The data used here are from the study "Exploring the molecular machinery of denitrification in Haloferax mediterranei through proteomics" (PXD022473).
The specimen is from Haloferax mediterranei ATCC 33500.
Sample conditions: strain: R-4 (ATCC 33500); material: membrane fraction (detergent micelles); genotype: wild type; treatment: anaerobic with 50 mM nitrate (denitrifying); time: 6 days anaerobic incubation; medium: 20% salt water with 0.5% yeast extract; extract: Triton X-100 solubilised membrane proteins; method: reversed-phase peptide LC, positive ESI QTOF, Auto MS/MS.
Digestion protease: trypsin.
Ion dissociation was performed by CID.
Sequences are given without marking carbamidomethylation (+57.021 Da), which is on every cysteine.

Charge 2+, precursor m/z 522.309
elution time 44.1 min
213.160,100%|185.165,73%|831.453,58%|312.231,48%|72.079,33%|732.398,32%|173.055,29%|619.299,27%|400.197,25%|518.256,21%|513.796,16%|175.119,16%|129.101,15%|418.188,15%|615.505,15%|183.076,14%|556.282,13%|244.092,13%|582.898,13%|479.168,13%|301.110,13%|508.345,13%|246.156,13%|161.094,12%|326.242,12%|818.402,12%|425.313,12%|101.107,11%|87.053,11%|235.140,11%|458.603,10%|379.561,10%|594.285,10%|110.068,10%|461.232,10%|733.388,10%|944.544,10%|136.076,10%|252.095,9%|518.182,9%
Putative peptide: VLVLTGAGDKA
Reliability: 0.99
Mods: none
Chemical formula: C46H82N12O15
Monoisotopic mass: 1042.6023 Da
Matched intensity: 64%
Bonds covered: 6 of 10
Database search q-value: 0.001
Source protein: Enoyl-CoA hydratase (paaG, I3R4L1)
Taxon: Haloferax mediterranei
Neutral mass: 1042.603 Da
Cleavage: one end was not made by the enzyme
Assigned peaks: imm. V 72.079, imm. K 101.107, internal GD 173.055, a2 185.165, b2 213.160, internal AGD 244.092, b3 312.231, internal LVL 326.242, b4 425.313, y5 461.232, b5-H2O 508.345, prec-NH3 2+ 513.796, y6 518.256, y7 619.299, y8 732.398, y9 831.453, y10 944.544